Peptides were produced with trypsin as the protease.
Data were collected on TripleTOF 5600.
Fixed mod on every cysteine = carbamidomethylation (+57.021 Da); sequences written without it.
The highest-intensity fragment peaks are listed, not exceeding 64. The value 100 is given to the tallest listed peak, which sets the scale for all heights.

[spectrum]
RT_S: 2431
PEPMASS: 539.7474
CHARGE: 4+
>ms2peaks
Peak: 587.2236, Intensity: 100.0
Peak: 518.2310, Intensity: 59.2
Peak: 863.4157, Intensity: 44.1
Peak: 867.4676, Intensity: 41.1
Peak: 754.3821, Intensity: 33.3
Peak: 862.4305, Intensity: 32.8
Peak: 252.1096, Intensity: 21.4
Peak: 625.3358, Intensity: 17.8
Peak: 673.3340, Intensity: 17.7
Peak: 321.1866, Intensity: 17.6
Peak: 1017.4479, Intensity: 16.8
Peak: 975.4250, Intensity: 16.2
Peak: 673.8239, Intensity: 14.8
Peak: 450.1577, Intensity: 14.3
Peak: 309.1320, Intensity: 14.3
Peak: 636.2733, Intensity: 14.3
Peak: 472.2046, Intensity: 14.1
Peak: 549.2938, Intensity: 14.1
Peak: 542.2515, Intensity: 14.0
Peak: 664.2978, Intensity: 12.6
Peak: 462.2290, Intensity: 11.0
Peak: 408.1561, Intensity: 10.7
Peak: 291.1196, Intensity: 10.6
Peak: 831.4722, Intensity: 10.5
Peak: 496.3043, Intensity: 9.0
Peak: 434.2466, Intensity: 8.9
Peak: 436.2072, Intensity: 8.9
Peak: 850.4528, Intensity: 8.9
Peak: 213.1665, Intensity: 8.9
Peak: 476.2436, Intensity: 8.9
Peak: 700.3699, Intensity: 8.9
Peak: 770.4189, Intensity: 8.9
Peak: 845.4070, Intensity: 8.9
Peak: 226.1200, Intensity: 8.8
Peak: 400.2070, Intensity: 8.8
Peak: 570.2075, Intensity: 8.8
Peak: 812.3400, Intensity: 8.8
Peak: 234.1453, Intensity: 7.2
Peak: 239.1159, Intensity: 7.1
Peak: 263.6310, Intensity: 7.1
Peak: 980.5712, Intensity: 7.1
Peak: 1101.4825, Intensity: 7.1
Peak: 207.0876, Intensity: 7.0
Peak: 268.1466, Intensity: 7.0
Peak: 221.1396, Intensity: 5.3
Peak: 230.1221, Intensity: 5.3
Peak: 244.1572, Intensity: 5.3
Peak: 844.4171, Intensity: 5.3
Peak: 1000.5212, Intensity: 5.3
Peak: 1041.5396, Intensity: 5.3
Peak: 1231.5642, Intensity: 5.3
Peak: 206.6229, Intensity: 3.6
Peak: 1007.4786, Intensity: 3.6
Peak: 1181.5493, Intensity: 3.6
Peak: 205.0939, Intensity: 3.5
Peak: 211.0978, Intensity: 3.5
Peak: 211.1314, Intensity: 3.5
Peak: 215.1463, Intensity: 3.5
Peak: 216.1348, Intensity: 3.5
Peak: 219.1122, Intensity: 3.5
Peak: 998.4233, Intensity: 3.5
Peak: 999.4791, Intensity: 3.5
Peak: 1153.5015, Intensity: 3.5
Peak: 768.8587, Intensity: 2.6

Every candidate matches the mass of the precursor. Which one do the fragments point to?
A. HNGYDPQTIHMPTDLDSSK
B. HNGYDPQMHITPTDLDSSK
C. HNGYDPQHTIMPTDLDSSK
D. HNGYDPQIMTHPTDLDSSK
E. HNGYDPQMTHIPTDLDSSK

Candidate D. The number of matched b and y ions is 8 for A, 8 for B, 8 for C, 10 for D and 8 for E.

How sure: confident
Interpreted peaks:
* 234.1453 = y2
* 436.2072 = y4
* 549.2938 = y5
* 862.4305 = y8
* 999.4791 = y9
* 1231.5642 = y11
* 252.1096 = b2
* 309.1320 = b3
* 587.2236 = b5
* 812.3400 = b7
* 216.1348 = y2-H2O
* 844.4171 = y8-H2O
* 542.2515 = y10-NH3^2
* 291.1196 = b3-H2O